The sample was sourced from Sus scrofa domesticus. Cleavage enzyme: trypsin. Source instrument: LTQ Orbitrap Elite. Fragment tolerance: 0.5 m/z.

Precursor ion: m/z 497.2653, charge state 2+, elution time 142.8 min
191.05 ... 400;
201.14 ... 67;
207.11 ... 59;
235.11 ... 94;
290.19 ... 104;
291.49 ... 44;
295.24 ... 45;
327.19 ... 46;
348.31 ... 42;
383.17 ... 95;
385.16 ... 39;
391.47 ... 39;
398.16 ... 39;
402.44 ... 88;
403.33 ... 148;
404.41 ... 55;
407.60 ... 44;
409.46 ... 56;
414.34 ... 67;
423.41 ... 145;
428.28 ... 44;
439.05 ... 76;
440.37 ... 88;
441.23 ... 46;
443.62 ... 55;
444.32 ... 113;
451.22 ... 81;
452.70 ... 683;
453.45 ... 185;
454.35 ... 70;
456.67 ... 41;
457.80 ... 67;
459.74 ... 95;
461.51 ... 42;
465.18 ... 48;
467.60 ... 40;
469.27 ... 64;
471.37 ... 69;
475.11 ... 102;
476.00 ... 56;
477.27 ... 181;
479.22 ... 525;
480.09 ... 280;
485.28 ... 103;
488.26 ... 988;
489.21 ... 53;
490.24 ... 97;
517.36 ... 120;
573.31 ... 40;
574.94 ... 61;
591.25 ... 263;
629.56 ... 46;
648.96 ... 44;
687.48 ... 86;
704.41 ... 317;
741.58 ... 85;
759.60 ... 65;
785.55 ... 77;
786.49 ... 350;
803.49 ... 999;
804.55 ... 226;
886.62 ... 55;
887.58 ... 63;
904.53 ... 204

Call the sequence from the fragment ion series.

The neutral mass calculated from the precursor m/z 497.2653 and charge 2+ is 992.516 Da.

y fragments, read from the C-terminus, starting with one water and one proton (19.018):
y2 191.05: +172.03 = a gap that may be A + T, or D + G (this step gives no order)
y3 290.19: +99.14 = V
y4 403.33: +113.14 = L/I
y5 517.36: +114.03 = N
y7 759.60: +242.24 = a gap that may be E + L/I, or K/Q + N (this step gives no order)
End of the y ladder to MH+: 233.92 = a gap that may be A + Y, or F + S, or H + P, or M(+15.99) + S (this step gives no order)

b series, N-terminal residue first, counted from a proton (1.007):
b2 235.11: +234.10 = a gap that may be A + Y, or F + S, or H + P, or M(+15.99) + S (this step gives no order)
b3 348.31: +113.20 = L/I
b4 477.27: +128.96 = E
b5 591.25: +113.98 = N
b6 704.41: +113.16 = L/I
b7 803.49: +99.08 = V
b8 904.53: +101.04 = T
The gap from the last b ion to the whole peptide (MH+, less water) is 70.98, which corresponds to A

Partial sequence: <gap 234.10>LENLVTA. Read L as L or I.

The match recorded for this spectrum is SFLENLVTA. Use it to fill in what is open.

234.10 = SF (calculated 234.100)
The peptide's calculated mass is 992.518 Da.

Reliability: 0.99
Peak annotations: b7 (803.49); precursor-18^2+ (488.26); y2 (191.05); b7-17 (786.49); b6 (704.41); b5 (591.25); b7 13C (804.55); b8 (904.53); b4 (477.27); y4 (403.33); y5 (517.36); y3 (290.19); b2 (235.11); b7-18 (785.55); y7 (759.60); b8-17 (887.58); a2 (207.11); y4 13C (404.41); b3 (348.31); b5-18 (573.31)